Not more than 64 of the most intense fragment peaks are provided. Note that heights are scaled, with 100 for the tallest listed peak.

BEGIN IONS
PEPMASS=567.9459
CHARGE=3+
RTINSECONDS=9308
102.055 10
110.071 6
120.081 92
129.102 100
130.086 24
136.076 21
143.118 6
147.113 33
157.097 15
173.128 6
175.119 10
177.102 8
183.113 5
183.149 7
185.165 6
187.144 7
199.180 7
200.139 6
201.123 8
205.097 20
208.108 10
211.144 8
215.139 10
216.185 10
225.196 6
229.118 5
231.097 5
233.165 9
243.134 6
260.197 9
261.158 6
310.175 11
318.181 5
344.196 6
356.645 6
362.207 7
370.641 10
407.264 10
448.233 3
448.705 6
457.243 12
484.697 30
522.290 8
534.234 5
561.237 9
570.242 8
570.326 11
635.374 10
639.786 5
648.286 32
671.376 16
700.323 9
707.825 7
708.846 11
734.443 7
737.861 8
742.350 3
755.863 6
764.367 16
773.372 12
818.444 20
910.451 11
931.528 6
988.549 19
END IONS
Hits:
1) GVETVSELDVIDFLK and a calcium ion in place of two protons (+37.947 Da), position not fixed by the fragments | 90%
Marked peaks: a2 at 129.102, immonium F at 120.081, y1 at 147.113, y1-17 at 130.086, y13-18^2 at 764.367, b2 at 157.097, y13^2 at 773.372, y12^2 at 708.846, y3 at 407.264, y5 at 635.374, immonium E at 102.055, internal-FL-28 at 233.165, y2 at 260.197, internal-TV at 201.123, y4 at 522.290, y6 at 734.443, internal-FL at 261.158, internal-TV-28 at 173.128, internal-ET at 231.097, internal-VE at 229.118, internal-TV-18 at 183.113

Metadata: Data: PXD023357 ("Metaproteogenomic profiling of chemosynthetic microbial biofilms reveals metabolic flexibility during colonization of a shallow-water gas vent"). Metaproteogenomic study of filamentous chemosynthetic microbial biofilms at a shallow-water CO2/H2S gas vent, comparing a young biofilm (grown 4 days on glass slides) with an established filament community on rocks. One sample of each stage was analysed by label-free metaproteomics, with metagenomes used for protein identification. The sample: organism: microbial mat metagenome (Epsilon- and Gammaproteobacteria); material: filamentous microbial biofilm; setting: shallow-water marine gas vent, about 3 m depth; extract: total protein, Laemmli buffer and urea, in-gel trypsin digest; method: label-free nanoLC-MS/MS, C18, Q Exactive HF, data-dependent acquisition. Protein cleavage by trypsin.